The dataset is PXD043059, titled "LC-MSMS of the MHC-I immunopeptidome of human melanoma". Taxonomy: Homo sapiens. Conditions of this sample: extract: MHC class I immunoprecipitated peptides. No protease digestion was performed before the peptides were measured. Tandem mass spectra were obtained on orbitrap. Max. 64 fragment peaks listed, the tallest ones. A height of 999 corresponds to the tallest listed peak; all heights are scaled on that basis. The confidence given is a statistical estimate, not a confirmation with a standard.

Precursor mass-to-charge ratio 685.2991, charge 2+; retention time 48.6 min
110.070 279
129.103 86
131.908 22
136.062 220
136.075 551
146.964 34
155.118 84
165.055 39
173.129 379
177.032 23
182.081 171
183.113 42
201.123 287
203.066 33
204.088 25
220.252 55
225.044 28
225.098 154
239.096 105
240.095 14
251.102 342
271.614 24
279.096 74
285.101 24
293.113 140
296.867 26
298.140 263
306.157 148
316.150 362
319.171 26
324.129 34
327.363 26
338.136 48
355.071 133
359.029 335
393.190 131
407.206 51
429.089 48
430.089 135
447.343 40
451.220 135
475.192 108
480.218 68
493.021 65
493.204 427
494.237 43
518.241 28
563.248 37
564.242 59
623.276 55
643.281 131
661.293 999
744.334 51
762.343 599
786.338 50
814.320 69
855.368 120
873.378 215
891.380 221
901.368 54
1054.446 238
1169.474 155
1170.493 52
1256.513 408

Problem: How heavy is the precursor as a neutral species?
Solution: The expression (m/z − 1.00728) × 2 evaluates to 1368.584 Da.

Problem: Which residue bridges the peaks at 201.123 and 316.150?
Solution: The distance between the peaks is 115.027, which fits the residue mass of aspartate (D), 115.027.

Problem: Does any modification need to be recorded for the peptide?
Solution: No modifications to list.

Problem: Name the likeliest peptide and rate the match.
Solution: LSDYETPAHSSY
Match confidence: confident

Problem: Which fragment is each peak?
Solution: 110.07 imm. H, 136.08 imm. Y, 173.13 a2, 182.08 y1, 183.11 b2-H2O, 201.12 b2, 203.07 int. SD, 225.10 int. HS, 251.10 y2-H2O, 279.10 int. DY, 293.11 int. YE, 298.14 b3-H2O, 306.16 int. PAH, 316.15 b3, 338.14 y3-H2O, 393.19 int. PAHS, 407.21 int. TPAH, 475.19 y4-H2O, 480.22 int. PAHSS, 493.20 y4, 564.24 y5, 643.28 y6-H2O, 661.29 y6, 744.33 y7-H2O, 762.34 y7, 873.38 y8-H2O, 891.38 y8, 1054.45 y9, 1169.47 y10, 1256.51 y11

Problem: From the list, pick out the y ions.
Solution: y1, y4, y5, y6, y7, y8, y9, y10 and y11.

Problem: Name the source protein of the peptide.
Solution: FERM domain-containing protein 4B (FRMD4B, Q9Y2L6), residues 968 to 979.

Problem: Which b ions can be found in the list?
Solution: b2 and b3.